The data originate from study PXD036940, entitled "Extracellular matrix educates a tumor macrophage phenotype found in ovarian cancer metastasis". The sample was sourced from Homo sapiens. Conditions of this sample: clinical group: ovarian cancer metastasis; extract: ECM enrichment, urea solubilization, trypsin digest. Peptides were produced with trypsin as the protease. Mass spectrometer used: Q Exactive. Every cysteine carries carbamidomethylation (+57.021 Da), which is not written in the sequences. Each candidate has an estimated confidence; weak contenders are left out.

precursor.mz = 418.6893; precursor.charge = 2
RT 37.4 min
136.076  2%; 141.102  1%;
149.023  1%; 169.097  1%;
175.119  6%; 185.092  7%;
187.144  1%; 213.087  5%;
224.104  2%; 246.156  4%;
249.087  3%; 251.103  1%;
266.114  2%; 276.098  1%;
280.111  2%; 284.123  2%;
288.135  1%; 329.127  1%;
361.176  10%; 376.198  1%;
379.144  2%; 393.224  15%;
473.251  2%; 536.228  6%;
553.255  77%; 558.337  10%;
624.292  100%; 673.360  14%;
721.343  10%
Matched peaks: 141.102 int(PA-CO) | 169.097 int(PA) | 175.119 y1 | 185.092 a2 | 213.087 b2 | 246.156 y2 | 266.114 b3-H2O | 284.123 b3 | 329.127 int(PAC) | 361.176 y6++ | 376.198 y3-NH3 | 379.144 int(ACF) | 393.224 y3 | 536.228 y4-NH3 | 553.255 y4 | 624.292 y5 | 721.343 y6
Candidates, best first:
1. DPACFAR (very strong, 99%)
Modified residues: only the fixed ones
Theoretical neutral mass: 835.3647 Da
Precursor error: -0.7 ppm
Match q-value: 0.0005
From protein: Somatomedin-B and thrombospondin type-1 domain-containing protein (SBSPON, Q8IVN8)
Organism: Homo sapiens
Neutral mass: 835.364 Da
Order not shown by the fragments: none